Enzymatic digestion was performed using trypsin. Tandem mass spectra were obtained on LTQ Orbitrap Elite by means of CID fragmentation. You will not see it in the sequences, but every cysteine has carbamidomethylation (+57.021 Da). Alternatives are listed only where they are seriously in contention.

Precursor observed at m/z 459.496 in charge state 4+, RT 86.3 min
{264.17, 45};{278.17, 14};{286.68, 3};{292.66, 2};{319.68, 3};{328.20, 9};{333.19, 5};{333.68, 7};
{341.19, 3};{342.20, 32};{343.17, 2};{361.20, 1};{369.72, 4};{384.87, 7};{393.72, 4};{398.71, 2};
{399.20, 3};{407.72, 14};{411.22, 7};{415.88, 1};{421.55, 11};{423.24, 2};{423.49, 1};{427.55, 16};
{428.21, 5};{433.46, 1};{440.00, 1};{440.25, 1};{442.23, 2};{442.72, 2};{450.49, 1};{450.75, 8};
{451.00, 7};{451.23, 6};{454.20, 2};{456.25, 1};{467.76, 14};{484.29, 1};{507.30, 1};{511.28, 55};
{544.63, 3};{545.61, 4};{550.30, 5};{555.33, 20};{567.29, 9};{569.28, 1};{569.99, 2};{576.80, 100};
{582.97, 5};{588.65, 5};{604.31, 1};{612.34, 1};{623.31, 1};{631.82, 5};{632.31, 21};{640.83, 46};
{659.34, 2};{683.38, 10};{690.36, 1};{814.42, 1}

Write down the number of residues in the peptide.
16 residues in total.

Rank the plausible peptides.
- ADRLVQMSICSSLARK (0.99)

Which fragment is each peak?
b(5)(2+) 278.17; b(6)-18(2+) 333.19; b(6)-17(2+) 333.68; y(9)(3+) 341.19; b(6)(2+) 342.20; b(3) 343.17; y(10)(3+) 384.87; b(7)-18(2+) 398.71; b(7)-17(2+) 399.20; b(7)(2+) 407.72; y(7)(2+) 411.22; y(11)(3+) 427.55; b(8)-18(2+) 442.23; b(8)-17(2+) 442.72; b(8)(2+) 451.23; b(4) 456.25; y(8)(2+) 467.76; internal DRLV 484.29; y(9)(2+) 511.28; y(14)(3+) 550.30; b(5) 555.33; y(10)(2+) 576.80; y(15)(3+) 588.65; y(11)-18(2+) 631.82; y(11)-17(2+) 632.31; y(11)(2+) 640.83; b(6) 683.38; y(12)(2+) 690.36; b(7) 814.42

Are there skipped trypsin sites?
After R3 and R15; 2 in total.

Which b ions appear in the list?
b3, b4, b5, b6, b7 and b8.